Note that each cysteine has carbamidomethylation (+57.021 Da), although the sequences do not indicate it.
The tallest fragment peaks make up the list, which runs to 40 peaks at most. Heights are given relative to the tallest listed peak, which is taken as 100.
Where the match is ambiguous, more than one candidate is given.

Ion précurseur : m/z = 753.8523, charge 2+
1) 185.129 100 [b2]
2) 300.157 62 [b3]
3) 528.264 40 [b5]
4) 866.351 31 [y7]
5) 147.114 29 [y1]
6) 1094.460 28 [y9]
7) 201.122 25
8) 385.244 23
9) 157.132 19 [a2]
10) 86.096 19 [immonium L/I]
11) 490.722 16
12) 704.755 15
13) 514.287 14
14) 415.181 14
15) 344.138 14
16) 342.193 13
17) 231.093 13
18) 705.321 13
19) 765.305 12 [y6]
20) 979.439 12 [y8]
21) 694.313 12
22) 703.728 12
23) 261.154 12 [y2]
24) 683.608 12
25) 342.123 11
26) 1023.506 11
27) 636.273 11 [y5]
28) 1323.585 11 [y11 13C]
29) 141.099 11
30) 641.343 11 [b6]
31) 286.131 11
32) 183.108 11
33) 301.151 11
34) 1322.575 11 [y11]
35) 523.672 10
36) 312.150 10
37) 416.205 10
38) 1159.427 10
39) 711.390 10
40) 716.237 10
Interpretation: ALDLDLTEEDMNK [99%]
PTMs: none
Chemical formula: C62H103N15O26S
Mass error: -1.3 ppm
Intensity explained: 56%

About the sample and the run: The sample material stems from Haloferax mediterranei ATCC 33500. Sample conditions: strain: R-4 (ATCC 33500); material: membrane fraction (detergent micelles); genotype: wild type; treatment: anaerobic with 50 mM nitrate (denitrifying); time: 6 days anaerobic incubation; medium: 20% salt water with 0.5% yeast extract; extract: Triton X-100 solubilised membrane proteins; method: reversed-phase peptide LC, positive ESI QTOF, Auto MS/MS. enzyme=trypsin. Fragmentation mode: CID.